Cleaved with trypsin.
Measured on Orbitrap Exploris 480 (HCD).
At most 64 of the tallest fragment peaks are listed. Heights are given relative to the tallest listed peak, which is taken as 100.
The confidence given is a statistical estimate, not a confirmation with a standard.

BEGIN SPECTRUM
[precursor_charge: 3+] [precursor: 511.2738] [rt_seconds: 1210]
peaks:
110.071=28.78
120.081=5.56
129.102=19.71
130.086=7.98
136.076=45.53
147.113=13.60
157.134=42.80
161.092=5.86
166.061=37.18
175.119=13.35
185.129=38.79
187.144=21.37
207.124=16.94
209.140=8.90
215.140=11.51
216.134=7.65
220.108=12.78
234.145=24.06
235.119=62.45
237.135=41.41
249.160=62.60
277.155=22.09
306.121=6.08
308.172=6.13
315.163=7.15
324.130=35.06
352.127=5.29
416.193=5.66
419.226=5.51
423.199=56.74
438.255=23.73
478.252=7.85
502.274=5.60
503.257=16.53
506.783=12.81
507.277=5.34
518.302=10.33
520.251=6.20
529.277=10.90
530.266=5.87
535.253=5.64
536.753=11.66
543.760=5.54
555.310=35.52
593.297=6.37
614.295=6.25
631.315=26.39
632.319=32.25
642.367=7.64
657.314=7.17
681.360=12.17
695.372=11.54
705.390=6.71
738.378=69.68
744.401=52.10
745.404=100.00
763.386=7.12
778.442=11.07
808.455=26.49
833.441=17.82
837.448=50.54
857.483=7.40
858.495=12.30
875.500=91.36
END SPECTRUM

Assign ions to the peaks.
110.071: immonium H; 120.081: immonium F; 129.102: y1-H2O; 130.086: y1-NH3; 147.113: y1; 209.140: a2; 216.134: y2-H2O; 234.145: y2; 237.135: b2; 308.172: b3; 324.130: int. HAD; 416.193: int. PGNF; 423.199: b4; 438.255: y8++; 478.252: y13+++; 506.783: y9++; 520.251: b5; 529.277: int. PGNFL; 536.753: b10++; 555.310: y10++; 593.297: b11++; 642.367: int. PGNFLI; 657.314: b6; 778.442: y7; 857.483: y8-H2O; 875.500: y8

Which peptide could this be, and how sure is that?
VHADPHPGNFLISK (prob. 99%)